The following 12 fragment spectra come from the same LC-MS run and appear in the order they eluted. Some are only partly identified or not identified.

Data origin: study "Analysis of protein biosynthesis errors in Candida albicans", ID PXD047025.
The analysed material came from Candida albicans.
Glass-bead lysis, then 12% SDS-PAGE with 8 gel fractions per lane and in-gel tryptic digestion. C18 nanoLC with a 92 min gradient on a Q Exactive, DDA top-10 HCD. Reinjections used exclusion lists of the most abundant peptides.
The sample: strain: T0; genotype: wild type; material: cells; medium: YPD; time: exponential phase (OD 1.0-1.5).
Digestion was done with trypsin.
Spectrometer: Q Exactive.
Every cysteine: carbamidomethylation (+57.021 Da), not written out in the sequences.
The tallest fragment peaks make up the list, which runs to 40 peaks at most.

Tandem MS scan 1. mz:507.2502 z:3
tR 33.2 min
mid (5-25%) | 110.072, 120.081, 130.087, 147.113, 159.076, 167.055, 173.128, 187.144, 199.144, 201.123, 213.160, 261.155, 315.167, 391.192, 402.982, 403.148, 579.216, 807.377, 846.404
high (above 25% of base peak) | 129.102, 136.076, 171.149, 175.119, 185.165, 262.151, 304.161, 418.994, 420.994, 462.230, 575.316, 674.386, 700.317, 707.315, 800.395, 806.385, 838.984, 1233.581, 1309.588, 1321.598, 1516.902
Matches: {"VVSAEDIVKCDER": 0.99}
Formula: C62H106N18O24S
Monoisotopic mass: 1518.7348 Da
Share of listed intensity explained: 27%
Interpreted peaks:
a2	171.149
y1	175.119
b2	199.144
y2	304.161
internal SAED	403.148
y4	579.216
y5	707.315
y6	806.385
y11	1321.598

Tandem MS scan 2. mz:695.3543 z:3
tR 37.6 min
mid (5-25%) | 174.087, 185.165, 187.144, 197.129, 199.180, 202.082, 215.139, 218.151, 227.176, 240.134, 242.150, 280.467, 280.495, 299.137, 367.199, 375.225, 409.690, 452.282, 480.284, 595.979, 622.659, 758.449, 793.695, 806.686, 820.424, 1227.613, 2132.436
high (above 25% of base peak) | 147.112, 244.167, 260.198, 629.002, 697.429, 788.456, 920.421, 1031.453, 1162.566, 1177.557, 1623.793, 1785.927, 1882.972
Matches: {"NSPPGPDTSTTQLGEKVDLK": 0.90}
Formula: C88H146N24O34
Monoisotopic mass: 2083.0433 Da
Share of listed intensity explained: 29%
Interpreted peaks:
y1	147.112
a2	174.087
b2	202.082
y2	260.198
b3	299.137
y3	375.225
y17³⁺	595.979
y7	788.456
y17	1785.927
y18	1882.972

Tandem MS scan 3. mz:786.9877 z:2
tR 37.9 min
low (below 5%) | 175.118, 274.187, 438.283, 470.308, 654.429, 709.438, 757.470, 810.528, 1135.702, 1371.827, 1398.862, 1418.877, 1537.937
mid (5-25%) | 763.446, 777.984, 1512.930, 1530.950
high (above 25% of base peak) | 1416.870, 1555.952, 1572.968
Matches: {"IAPRPIDALRPVVR": 0.90}
Formula: C71H125N23O17
Monoisotopic mass: 1571.9624 Da
Share of listed intensity explained: 53%
Interpreted peaks:
y1	175.118
y2	274.187
b4	438.283
y4	470.308
b7	763.446
parent-H2O²⁺	777.984
y7	810.528
y10	1135.702
y12-NH3	1371.827
b13	1398.862
parent	1572.968

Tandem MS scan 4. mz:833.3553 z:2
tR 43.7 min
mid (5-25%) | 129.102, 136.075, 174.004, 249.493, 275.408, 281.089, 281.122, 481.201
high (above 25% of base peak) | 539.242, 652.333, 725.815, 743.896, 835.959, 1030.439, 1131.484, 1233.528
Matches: {"TGSSTTTSCMLGCFR": 0.90}
Formula: C65H108N20O25S3
Monoisotopic mass: 1664.6957 Da
Share of listed intensity explained: 51%
Interpreted peaks:
y4	539.242
y5	652.333
y8	1030.439
y9	1131.484

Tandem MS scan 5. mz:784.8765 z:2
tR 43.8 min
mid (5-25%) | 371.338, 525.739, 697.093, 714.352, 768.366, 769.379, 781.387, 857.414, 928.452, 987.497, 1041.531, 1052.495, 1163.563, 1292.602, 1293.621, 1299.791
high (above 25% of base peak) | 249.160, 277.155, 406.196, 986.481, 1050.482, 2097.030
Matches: {"LYELPQDM(+15.99)SELSK": 0.90}
Formula: C68H109N15O25S
Monoisotopic mass: 1567.7440 Da
Share of listed intensity explained: 55%
Interpreted peaks:
a2	249.160
b2	277.155
b3	406.196
y9²⁺	525.739
y9-CH4SO	986.481
y9	1050.482
y10	1163.563
y11	1292.602

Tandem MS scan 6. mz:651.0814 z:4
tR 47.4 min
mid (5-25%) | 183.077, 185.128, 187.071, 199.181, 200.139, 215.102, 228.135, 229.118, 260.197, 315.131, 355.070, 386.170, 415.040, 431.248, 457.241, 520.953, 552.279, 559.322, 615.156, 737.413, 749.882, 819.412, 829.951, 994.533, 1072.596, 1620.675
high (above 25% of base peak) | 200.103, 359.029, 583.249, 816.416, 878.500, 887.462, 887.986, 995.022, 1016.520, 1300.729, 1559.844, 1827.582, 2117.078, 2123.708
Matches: {"AQDAVEDVDVSAESIKKGAEAVNQK": 0.90}
Formula: C108H181N31O43
Monoisotopic mass: 2600.2930 Da
Share of listed intensity explained: 36%
Interpreted peaks:
b2-NH3	183.077
b2	200.103
b3	315.131
b4	386.170
y5	559.322
y8	816.416
y16²⁺	829.951
y17²⁺	887.462
y19²⁺	994.533
y10	1072.596
y15	1559.844
y20	2117.078

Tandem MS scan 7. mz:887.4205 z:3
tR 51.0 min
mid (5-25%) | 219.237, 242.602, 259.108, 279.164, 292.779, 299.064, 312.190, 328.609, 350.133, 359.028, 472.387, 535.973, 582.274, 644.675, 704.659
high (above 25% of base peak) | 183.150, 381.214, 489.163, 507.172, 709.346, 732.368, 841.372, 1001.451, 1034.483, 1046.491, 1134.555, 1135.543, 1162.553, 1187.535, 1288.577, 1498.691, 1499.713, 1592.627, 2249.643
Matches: {"LDREFATSNQPITGEYEGNYLDK": 0.90}
Formula: C116H174N30O42
Monoisotopic mass: 2659.2402 Da
Share of listed intensity explained: 45%
Interpreted peaks:
internal PIT	312.190
internal GEY	350.133
y6	709.346
b6	732.368
y8	1001.451
b9	1034.483
a10	1134.555
b10	1162.553
y10	1187.535
y11	1288.577
y13	1498.691

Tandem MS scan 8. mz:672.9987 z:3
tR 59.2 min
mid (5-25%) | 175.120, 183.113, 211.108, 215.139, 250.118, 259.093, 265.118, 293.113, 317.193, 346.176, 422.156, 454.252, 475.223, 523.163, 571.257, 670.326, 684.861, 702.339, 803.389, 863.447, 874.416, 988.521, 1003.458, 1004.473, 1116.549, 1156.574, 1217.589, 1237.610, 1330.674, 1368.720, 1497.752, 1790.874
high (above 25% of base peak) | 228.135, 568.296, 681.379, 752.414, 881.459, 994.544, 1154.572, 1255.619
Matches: {"LNYEELTCLEAINHAAR": 0.99}
Formula: C86H137N25O29S
Monoisotopic mass: 2015.9735 Da
Share of listed intensity explained: 80%
Interpreted peaks:
y1	175.120
b2-NH3	211.108
internal LT	215.139
b2	228.135
internal EE	259.093
internal YE-CO	265.118
internal YE	293.113
y3	317.193
internal YEE	422.156
y4	454.252
y5	568.296
y6	681.379
y12²⁺	684.861
y7	752.414
y8-H2O	863.447
y8	881.459
y9	994.544
y10	1154.572
y11-H2O	1237.610
y11	1255.619
y12	1368.720
y13	1497.752

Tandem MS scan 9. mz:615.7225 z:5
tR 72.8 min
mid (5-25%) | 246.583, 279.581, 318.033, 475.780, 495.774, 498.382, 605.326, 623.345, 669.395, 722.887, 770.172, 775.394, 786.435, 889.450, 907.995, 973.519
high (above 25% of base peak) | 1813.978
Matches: {"KTPEEKEALRLEFLEMLQNGQDLASGK": 0.60}
Interpreted peaks:
b15³⁺	605.326
y8	775.394
b13²⁺	786.435
y9	889.450
b15	1813.978

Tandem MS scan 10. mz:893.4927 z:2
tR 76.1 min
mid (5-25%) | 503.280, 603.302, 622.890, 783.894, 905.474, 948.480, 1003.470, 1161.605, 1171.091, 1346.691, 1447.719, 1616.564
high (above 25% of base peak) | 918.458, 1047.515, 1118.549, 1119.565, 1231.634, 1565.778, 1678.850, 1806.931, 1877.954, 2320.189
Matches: {"LLITNLAEGTAWQDIK": 0.90}
Formula: C81H132N20O25
Monoisotopic mass: 1784.9672 Da
Share of listed intensity explained: 18%
Interpreted peaks:
y4	503.280
y8	918.458
y9	1047.515
y10	1118.549
y11	1231.634

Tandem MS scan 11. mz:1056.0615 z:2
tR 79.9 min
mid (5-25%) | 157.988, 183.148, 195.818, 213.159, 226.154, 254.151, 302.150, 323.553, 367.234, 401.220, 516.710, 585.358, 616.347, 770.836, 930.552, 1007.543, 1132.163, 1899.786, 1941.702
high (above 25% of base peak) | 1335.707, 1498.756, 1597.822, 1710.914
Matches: {"FPGVLVYSEIYQVTGPVSR": 0.90}
Formula: C99H151N23O28
Monoisotopic mass: 2110.1099 Da
Share of listed intensity explained: 64%
Interpreted peaks:
internal VL	213.159
internal PGV	254.151
b3	302.150
internal PGVL	367.234
b4	401.220
y6	616.347
y12	1335.707
y13	1498.756
y14	1597.822
y15	1710.914

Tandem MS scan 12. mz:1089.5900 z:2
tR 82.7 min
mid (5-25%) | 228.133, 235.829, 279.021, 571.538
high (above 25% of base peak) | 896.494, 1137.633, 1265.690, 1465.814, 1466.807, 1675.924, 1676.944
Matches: {"NLSTSPLSLQGAITTSLTAFR": 0.90}
Formula: C95H160N26O32
Monoisotopic mass: 2177.1692 Da
Share of listed intensity explained: 72%
Interpreted peaks:
b2	228.133
y8	896.494
y11	1137.633
y12	1265.690
y14	1465.814
b15-H2O	1466.807
y16	1675.924